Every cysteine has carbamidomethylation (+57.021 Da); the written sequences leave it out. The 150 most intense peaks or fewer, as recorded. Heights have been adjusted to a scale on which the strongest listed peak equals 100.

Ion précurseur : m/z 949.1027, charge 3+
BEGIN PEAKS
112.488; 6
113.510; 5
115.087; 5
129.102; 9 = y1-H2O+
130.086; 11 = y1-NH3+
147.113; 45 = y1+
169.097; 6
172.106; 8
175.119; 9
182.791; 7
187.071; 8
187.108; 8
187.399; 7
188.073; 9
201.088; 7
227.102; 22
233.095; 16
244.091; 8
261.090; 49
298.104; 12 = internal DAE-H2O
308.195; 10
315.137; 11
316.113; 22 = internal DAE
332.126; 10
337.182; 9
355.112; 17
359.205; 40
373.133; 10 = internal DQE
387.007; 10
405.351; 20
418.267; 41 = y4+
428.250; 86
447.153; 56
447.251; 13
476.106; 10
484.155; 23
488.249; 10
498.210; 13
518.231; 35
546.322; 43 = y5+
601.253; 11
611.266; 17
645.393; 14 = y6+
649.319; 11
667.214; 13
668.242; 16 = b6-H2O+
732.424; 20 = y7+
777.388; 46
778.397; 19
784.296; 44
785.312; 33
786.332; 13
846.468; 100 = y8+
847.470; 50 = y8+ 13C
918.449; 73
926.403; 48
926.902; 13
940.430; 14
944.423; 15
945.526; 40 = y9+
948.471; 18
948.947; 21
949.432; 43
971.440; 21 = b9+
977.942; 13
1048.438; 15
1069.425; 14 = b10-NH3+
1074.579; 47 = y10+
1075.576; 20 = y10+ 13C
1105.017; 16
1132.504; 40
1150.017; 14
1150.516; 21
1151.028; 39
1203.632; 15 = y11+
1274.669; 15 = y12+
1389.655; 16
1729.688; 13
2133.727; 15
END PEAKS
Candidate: EEPESNVSVDQEIDAEEVNSVQTAVK
Conf.: good
Close rivals: none in contention
Modifications: none
Molecular formula: C117H189N31O51
Measured neutral mass: 2844.286 Da

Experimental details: The sample under study is from Homo sapiens. Dissociation method: HCD.